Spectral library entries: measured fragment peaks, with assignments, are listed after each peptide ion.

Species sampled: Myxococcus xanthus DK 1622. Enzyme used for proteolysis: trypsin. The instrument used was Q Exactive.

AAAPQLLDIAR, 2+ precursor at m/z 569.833
84.0451  11 [imm Q-NH3] | 84.0815  17 | 86.0971  55 [imm L/I] | 101.0716  13 [imm Q] | 110.0717  16 |
115.0871  22 [a2] | 120.0811  100 | 129.1024  26 | 130.0865  10 | 136.0758  26 |
143.0816  45 [b2] | 144.0657  35 | 147.1129  21 | 157.1336  11 | 159.0917  56 |
169.0971  15 | 173.1285  16 | 175.1191  26 [y1] | 189.0871  32 | 201.1234  16 |
226.1187  34 | 267.1492  47 | 295.1443  31 | 310.1761  19 | 359.2404  14 [y3] |
454.7657  12 [y8-NH3++] | 463.2773  38 [y8++] | 474.2667  13 [y4] | 587.3541  19 [y5] | 658.3526  14 |
659.3546  17 | 700.4359  32 [y6] | 729.3904  18 | 730.3932  27 | 735.3522  11 |
828.4954  15 [y7] | 842.4747  12 | 843.4749  31 | 921.4343  12 | 925.5474  31 [y8]
Reliability: confident